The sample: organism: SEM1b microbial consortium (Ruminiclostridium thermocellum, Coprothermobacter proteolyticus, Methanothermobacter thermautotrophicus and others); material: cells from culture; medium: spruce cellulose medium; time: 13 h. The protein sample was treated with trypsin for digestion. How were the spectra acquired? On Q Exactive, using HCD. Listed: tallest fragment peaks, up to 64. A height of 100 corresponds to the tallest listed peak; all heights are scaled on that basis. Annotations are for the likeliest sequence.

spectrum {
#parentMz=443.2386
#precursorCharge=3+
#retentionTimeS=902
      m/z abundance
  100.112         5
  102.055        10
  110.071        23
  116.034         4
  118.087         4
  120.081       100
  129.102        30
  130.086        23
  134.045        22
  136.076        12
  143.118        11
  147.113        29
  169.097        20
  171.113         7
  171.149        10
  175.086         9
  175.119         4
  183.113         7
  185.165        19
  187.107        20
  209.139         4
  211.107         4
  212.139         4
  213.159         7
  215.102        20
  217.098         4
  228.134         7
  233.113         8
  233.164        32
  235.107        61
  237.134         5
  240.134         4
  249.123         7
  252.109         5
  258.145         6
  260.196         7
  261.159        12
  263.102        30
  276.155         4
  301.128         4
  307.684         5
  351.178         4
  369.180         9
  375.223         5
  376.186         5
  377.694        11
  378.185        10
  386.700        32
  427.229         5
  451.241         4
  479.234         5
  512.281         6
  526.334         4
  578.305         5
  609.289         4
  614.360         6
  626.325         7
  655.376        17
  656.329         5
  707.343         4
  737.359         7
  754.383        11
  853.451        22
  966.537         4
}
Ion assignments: 147.113 (y(1) +K), 276.155 (y(2) +E), 375.223 (y(3) +V), 512.281 (y(4) +H), 626.325 (y(5) +N), 754.383 (y(6) +Q), 377.694 (y(6)^2), 853.451 (y(7) +V), 427.229 (y(7)^2), 966.537 (y(8) +I), 215.102 (b(2) +VD), 129.102 (y(1)-18), 130.086 (y(1)-17), 258.145 (y(2)-18), 737.359 (y(6)-17), 369.180 (y(6)-17^2), 187.107 (a(2)), 351.178 (int(NHV)), 376.186 (int(DFI)), 479.234 (int(VQNH)), 102.055 (Imm-E), 110.071 (Imm-H), 120.081 (Imm-F)
Peptide candidates:
1. VDFIVQNHVEK (0.99)
Formula: C60H94N16O18 | Precursor error: +0.6 ppm | Share of listed intensity explained: 46% | Bond coverage: 9 of 10 | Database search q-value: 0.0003 | Observed mass: 1326.694 Da